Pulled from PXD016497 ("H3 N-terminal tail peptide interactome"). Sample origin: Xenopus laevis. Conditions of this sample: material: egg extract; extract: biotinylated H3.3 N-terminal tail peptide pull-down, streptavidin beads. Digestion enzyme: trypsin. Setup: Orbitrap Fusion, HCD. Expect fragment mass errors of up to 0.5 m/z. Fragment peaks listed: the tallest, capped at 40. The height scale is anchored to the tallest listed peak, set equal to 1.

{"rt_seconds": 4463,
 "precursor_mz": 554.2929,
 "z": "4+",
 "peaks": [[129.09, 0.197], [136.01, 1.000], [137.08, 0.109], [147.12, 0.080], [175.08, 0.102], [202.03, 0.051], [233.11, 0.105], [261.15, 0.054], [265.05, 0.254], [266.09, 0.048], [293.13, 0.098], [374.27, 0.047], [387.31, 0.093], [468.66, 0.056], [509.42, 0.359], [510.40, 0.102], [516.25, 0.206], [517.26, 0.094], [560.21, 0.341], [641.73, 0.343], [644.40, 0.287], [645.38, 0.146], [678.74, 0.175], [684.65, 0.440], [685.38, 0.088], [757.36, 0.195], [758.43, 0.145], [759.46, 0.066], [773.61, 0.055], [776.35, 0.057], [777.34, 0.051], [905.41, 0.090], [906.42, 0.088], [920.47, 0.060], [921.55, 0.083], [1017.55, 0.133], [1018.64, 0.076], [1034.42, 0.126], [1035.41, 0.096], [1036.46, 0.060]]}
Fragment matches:
* 175.08 = y1
* 387.31 = y3
* 516.25 = y4
* 644.40 = y5
* 757.36 = y6
* 920.47 = y7
* 1017.55 = y8
* 509.42 = y8(2+)
* 560.21 = y13(3+)
* 641.73 = y15(3+)
* 684.65 = y16(3+)
* 293.13 = b2
* 147.12 = b2(2+)
* 905.41 = b14-18(2+)
* 265.05 = a2
* 136.01 = Imm-Y
* 517.26 = y4 iso1
* 645.38 = y5 iso1
* 1018.64 = y8 iso1
Assignment: YEEDVRYLEPYLKEVIR - 99%
Mods: none
Intensity explained: 70%
Backbone bonds with an ion: 10 of 16
Protein match: Cytochrome b-c1 complex subunit 7 (uqcrb.S, Q66L10)
Protein's organism: Xenopus laevis
Order taken from the database: E3-D4, V5-E9, V15-I16